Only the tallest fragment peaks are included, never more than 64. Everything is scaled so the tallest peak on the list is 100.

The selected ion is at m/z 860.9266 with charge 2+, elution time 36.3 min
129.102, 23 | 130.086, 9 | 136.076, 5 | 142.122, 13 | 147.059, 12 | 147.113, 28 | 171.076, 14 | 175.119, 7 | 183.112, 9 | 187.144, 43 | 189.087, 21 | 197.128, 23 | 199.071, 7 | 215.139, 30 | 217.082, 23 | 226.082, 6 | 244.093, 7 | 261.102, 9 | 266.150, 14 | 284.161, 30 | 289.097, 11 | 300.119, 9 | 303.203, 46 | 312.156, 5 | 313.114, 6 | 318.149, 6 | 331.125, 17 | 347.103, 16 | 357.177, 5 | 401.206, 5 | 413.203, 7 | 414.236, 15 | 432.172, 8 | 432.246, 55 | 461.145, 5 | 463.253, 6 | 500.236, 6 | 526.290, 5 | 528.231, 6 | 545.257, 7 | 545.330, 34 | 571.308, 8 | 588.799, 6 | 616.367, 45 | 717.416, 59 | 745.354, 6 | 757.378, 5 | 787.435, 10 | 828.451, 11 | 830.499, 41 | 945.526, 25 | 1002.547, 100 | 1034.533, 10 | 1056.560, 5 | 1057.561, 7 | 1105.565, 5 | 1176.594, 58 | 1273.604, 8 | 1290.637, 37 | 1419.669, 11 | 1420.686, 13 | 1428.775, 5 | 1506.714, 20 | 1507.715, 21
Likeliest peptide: ITSENC(+71.04)GDLTAIEGVK, fairly confident, 90%
Modifications: propionamide on C6
Precursor mass error: +2.2 ppm
Bond coverage: 13 of 15
Observed mass: 1719.839 Da
Order taken from the database: I1-T2, G14-V15
Peak identities:
129.102: y_1-H2O
130.086: y_1-NH3
147.113: y_1
171.076: int(TS-H2O)
187.144: a_2
189.087: int(TS)
197.128: b_2-H2O
199.071: int(SE-H2O)
215.139: b_2
217.082: int(SE)
226.082: int(EN-H2O)
244.093: int(EN)
261.102: int(NC(+71.04)-CO)
284.161: b_3-H2O
289.097: int(NC(+71.04))
303.203: y_3
313.114: int(SEN-H2O)
331.125: int(SEN)
347.103: int(C(+71.04)GD)
401.206: int(DLTA)
413.203: b_4-H2O
414.236: y_4-H2O
432.172: int(TSEN)
432.246: y_4
461.145: int(NC(+71.04)GD)
528.231: b_5-NH3
545.257: b_5
545.330: y_5
588.799: y_11^2+
616.367: y_6
717.416: y_7
745.354: y_14-NH3^2+
830.499: y_8
945.526: y_9
1002.547: y_10
1176.594: y_11
1273.604: y_12-NH3
1290.637: y_12
1419.669: y_13
1506.714: y_14
1507.715: y_14 isotope

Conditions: Sample from Prevotella intermedia ATCC 25611 = DSM 20706. Sample details: strain: ATCC 25611; medium: brain-heart infusion and tryptic soy broth with hemin, vitamin K and cysteine; time: 24 h growth. Enzyme used for proteolysis: trypsin. Measurements were performed with Orbitrap Fusion Lumos as the instrument.